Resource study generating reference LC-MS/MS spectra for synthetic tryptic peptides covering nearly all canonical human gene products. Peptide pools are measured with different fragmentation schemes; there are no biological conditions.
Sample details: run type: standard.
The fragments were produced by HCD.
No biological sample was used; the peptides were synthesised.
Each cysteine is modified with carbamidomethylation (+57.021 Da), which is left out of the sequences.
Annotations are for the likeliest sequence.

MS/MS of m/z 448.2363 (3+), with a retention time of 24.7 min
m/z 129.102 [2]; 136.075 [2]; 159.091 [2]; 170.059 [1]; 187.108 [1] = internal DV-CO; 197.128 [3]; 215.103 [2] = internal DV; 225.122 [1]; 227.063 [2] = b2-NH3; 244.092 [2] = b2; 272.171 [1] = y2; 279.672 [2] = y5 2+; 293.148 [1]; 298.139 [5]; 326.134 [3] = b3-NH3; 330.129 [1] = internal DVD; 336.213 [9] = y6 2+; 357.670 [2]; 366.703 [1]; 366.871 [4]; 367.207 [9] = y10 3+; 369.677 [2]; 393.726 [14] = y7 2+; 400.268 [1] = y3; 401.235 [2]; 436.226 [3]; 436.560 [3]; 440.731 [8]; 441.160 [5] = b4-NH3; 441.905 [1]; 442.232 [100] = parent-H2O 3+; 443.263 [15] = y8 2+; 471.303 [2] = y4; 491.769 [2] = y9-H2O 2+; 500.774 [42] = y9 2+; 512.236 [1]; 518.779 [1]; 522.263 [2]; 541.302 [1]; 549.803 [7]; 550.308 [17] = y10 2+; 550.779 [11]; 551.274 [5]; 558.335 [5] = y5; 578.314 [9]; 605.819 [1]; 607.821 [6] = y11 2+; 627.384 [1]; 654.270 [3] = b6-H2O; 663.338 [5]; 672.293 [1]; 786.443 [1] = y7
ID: QDVDVDLSAKPR (confidence 0.99)
Molecular formula: C56H95N17O21 | Error: -1.3 ppm | Bond coverage: 10 of 11